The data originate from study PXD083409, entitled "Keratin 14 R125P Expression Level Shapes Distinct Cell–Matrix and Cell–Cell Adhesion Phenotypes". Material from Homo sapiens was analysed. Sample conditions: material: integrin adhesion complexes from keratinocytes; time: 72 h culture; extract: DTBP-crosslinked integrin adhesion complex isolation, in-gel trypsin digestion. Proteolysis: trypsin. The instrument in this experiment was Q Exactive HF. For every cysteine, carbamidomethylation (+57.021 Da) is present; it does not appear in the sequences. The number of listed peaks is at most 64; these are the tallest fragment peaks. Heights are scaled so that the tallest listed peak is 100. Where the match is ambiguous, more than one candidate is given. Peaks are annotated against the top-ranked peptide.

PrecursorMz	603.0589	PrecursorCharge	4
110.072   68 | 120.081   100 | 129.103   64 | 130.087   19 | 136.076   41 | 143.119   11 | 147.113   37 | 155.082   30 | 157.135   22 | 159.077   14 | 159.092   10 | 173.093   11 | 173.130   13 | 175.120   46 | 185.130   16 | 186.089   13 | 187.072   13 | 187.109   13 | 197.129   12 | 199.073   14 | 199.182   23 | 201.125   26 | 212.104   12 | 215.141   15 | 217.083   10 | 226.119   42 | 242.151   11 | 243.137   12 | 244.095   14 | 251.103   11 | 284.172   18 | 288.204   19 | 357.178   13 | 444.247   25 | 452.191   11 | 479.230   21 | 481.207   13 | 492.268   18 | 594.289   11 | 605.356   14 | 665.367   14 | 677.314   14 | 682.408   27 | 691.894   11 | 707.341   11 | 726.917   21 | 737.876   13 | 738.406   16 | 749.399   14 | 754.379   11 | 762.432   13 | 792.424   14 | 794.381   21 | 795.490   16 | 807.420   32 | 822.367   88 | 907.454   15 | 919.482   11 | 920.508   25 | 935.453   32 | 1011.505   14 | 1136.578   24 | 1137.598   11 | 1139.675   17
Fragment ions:
m/z 147.113: y(1)+ +K
m/z 284.172: y(2)+ +H
m/z 492.268: y(4)+ +HA
m/z 605.356: y(5)+ +L
m/z 807.420: y(7)+ +SD
m/z 920.508: y(8)+ +L
m/z 1136.578: y(10)+ +SE
m/z 479.230: b(4)+
m/z 707.341: b(6)+ +LD
m/z 822.367: b(7)+ +D
m/z 935.453: b(8)+ +L
m/z 129.103: y(1)-H2O+
m/z 130.087: y(1)-NH3+
m/z 185.130: a(2)+
m/z 907.454: a(8)+
m/z 226.119: internal-PGA
m/z 242.151: internal-GAL
m/z 481.207: internal-HLDD
m/z 110.072: H immonium
Leading candidate: (+42.01)-AVEHLDDLPGALSELSDLHAHK
How sure: 0.65
Also possible: -
Precursor neutral mass: 2408.206 Da